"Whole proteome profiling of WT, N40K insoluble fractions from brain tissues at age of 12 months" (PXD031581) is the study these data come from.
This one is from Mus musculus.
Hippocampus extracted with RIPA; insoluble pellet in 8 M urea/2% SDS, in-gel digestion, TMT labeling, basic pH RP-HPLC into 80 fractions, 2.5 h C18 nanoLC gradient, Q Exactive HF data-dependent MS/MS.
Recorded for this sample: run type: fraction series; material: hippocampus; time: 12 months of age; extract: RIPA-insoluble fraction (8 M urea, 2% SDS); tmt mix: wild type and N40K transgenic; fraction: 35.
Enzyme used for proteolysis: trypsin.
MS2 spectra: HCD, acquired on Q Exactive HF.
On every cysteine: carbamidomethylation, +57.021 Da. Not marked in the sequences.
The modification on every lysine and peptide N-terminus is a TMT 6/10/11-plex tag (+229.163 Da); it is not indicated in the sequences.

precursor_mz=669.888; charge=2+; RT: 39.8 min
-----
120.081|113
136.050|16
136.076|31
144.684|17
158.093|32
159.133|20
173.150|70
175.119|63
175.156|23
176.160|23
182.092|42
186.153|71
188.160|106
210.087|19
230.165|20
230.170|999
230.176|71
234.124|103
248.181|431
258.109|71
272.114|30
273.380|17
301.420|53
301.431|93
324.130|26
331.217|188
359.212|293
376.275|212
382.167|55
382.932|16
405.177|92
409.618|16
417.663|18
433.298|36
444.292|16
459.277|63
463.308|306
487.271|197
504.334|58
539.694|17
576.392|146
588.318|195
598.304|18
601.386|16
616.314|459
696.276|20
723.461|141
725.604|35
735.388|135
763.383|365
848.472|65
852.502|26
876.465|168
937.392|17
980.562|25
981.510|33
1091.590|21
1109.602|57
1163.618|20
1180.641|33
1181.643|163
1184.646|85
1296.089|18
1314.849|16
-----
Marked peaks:
ion	m/z
y1	376.275
y2	463.308
y3	576.392
y4	723.461
y5	852.502
y6	980.562
b1	359.212
b2	487.271
b3	616.314
b4	763.383
b5	876.465
b3-H2O	598.304
a1	331.217
a2	459.277
a3	588.318
a4	735.388
a5	848.472
int QE	258.109
int QEF	405.177
F immonium	120.081
intact tag	230.170
Candidate: EQEFISK
Reliability: very high
PTMs: only the fixed ones | Formula: C55[13C]8H101N11[15N]2O18 | Theoretical neutral mass: 1337.7597 Da | Share of listed intensity explained: 67% | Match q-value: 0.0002 | Protein match: Ubiquitin carboxyl-terminal hydrolase 34 (Usp34, Q6ZQ93) | Neutral mass: 1337.761 Da | Residues whose order the peaks leave open: none